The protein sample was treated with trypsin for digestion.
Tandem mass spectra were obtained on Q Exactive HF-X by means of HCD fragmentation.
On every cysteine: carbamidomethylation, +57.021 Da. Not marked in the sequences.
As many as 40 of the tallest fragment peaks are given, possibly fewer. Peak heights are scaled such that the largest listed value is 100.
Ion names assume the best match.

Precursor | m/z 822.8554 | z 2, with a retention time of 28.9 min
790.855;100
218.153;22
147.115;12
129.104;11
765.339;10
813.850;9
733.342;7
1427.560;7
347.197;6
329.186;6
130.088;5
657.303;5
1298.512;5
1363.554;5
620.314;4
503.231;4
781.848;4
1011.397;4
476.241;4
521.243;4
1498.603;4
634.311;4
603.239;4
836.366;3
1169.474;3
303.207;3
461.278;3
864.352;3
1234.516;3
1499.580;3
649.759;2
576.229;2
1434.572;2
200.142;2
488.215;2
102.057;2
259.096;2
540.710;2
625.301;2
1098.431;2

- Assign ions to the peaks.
  y1+ 147.115, y2+ 218.153, y3+ 347.197, y4+ 476.241, y6+ 634.311, y11++ 657.303, y13++ 765.339, b4+ 488.215, b5+ 603.239, b7+ 864.352, b8+ 1011.397, b9+ 1098.431, b10+ 1169.474, b11+ 1298.512, b11++ 649.759, b12+ 1427.560, b13+ 1498.603, y1-H2O+ 129.104, y1-NH3+ 130.088, y2-H2O+ 200.142, y3-H2O+ 329.186, y11-CH4SO++ 625.301, y13-CH4SO++ 733.342, b9-H2O++ 540.710, b10-H2O++ 576.229, b11-CH4SO+ 1234.516, b12-CH4SO+ 1363.554, a7+ 836.366, p-CH4SO++ 790.855, p-H2O++ 813.850, internal-EE 259.096, immonium E 102.057

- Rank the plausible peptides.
  DTDRDNFM(ox)SAEEAK (99%)